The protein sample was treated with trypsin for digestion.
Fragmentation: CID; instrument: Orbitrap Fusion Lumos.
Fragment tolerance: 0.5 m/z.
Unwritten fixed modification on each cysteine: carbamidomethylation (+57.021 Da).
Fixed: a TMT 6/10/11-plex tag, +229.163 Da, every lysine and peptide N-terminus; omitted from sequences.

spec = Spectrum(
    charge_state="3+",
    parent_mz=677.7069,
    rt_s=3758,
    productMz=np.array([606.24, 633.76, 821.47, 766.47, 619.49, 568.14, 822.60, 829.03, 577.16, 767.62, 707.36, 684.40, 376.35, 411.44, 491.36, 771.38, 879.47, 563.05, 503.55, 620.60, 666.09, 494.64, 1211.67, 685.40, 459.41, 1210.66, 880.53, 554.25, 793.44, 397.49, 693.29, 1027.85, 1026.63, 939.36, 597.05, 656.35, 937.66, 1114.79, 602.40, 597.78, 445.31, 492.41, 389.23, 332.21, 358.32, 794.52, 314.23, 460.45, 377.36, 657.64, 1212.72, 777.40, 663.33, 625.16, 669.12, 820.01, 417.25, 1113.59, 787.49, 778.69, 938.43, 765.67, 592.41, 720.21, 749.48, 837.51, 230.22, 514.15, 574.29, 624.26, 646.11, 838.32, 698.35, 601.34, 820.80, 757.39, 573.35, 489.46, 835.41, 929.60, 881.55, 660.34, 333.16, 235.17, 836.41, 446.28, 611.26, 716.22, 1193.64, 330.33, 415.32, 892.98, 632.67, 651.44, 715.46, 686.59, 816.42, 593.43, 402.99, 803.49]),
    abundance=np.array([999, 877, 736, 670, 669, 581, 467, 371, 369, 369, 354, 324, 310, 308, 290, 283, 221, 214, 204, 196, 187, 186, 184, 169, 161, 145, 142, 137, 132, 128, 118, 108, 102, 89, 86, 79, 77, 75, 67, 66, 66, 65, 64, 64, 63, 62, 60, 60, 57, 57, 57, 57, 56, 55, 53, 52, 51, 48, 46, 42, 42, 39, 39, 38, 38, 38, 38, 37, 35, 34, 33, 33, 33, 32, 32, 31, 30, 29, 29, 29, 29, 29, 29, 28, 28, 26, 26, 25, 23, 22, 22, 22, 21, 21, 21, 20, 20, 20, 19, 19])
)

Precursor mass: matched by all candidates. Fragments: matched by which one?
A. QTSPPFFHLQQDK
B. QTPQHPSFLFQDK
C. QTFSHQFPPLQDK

Select B (QTPQHPSFLFQDK).

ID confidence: confident, 99%
Annotated peaks:
* 376.35 = y1
* 491.36 = y2
* 619.49 = y3
* 766.47 = y4
* 879.47 = y5
* 1026.63 = y6
* 1113.59 = y7
* 1210.66 = y8
* 606.24 = y8²⁺
* 837.51 = y12²⁺
* 459.41 = b2
* 684.40 = b4
* 821.47 = b5
* 411.44 = b5²⁺
* 503.55 = b7²⁺
* 577.16 = b8²⁺
* 633.76 = b9²⁺
* 707.36 = b10²⁺
* 771.38 = b11²⁺
* 602.40 = y3-NH3
* 749.48 = y4-NH3
* 597.05 = y8-H2O²⁺
* 803.49 = b5-H2O
* 330.33 = a1
* 793.44 = a5
* 377.36 = y1 iso1
* 460.45 = b2 iso1
* 492.41 = y2 iso1
* 620.60 = y3 iso1
* 685.40 = b4 iso1
* 767.62 = y4 iso1
* 822.60 = b5 iso1
* 880.53 = y5 iso1